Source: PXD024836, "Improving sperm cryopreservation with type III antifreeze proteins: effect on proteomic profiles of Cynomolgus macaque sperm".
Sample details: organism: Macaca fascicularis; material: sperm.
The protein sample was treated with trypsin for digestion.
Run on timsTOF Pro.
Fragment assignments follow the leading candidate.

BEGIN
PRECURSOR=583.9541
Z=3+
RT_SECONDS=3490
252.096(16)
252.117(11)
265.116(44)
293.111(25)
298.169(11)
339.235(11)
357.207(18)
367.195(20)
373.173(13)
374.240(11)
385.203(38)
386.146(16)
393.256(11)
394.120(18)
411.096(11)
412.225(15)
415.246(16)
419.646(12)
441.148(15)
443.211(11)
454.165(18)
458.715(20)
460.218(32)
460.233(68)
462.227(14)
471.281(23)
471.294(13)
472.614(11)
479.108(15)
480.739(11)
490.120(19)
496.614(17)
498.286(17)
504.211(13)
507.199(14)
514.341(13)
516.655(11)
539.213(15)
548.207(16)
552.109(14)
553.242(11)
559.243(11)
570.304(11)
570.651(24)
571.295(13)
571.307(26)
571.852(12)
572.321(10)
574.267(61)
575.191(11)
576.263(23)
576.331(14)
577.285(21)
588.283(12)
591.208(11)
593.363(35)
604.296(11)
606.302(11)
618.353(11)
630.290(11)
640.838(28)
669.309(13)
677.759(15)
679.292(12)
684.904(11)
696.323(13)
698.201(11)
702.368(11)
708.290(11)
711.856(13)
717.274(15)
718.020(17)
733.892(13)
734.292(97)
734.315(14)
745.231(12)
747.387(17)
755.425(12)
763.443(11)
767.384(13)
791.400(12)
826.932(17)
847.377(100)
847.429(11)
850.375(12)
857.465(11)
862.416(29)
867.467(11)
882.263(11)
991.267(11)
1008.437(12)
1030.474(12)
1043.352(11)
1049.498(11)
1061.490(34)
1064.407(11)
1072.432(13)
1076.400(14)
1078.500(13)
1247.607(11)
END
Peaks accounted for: y7 (847.377), y4 (460.233), y5 (574.267), a2 (265.116), b2 (293.111), int(PTVSI) (498.286), y6-17 (717.274), y6 (734.315), y9-17 (1030.474), b5 (604.296), y8^2 (480.739), y11 (1247.607), y4-17 (443.211)
Suggested sequence: EYIPTVSILC[Carbamidomethyl]NPGMR - 0.99
Formula: C76H124N20O23S2; Theoretical neutral mass: 1748.8590 Da; Precursor error: -10.6 ppm; Share of listed intensity explained: 22%